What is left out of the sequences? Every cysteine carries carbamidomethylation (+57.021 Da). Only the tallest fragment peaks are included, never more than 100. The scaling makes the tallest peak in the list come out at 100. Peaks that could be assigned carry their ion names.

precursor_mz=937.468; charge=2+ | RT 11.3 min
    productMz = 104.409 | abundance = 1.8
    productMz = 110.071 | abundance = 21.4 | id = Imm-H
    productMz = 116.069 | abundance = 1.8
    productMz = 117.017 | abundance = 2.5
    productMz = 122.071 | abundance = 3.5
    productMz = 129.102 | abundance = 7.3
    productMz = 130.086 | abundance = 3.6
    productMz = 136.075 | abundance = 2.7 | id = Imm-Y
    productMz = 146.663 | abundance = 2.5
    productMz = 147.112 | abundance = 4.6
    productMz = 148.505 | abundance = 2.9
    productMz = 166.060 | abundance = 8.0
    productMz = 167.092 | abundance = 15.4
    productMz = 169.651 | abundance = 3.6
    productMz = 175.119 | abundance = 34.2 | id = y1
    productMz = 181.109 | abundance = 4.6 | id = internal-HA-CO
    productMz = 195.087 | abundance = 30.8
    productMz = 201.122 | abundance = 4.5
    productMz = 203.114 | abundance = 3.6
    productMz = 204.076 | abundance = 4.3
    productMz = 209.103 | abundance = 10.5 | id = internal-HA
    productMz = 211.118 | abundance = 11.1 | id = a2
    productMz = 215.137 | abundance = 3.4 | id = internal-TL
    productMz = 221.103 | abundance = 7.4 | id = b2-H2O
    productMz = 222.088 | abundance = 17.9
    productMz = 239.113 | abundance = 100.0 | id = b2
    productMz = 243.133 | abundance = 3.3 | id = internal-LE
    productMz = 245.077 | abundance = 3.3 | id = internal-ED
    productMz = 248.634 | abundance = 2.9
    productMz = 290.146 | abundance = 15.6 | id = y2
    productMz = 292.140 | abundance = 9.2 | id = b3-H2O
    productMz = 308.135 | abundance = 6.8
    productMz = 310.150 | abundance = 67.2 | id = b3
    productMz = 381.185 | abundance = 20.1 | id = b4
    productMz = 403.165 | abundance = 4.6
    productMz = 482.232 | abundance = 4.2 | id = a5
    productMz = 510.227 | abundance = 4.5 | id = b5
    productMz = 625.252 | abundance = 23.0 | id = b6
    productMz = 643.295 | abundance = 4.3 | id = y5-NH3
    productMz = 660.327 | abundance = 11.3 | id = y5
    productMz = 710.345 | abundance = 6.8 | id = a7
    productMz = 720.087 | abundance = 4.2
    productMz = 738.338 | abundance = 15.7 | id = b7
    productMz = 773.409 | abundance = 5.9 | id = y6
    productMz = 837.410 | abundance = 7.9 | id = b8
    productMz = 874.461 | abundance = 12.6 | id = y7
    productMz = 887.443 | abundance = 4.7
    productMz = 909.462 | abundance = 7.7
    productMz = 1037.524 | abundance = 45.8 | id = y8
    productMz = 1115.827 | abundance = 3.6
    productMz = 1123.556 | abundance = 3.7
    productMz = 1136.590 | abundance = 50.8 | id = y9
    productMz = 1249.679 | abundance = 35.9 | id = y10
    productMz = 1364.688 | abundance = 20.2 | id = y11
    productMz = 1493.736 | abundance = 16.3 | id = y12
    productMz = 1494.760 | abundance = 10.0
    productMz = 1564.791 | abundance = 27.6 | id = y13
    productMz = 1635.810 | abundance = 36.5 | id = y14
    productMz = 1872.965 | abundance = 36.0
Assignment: THAAEDIVYTLQLEDR, firm
Modifications: none
Elemental formula: C81H128N22O29
Theoretical neutral mass: 1872.9218 Da
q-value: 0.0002
Precursor neutral mass: 1872.921 Da
Stretches of unproven order: T1-H2, Q12-E14

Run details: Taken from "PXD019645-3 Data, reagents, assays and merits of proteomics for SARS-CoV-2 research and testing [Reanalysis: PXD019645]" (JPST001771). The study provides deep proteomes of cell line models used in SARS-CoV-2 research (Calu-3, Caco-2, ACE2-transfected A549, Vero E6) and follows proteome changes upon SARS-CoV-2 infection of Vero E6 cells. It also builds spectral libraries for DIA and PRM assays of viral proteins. The sample: material: cells. Protease used: trypsin. The instrument used was Orbitrap Fusion Lumos.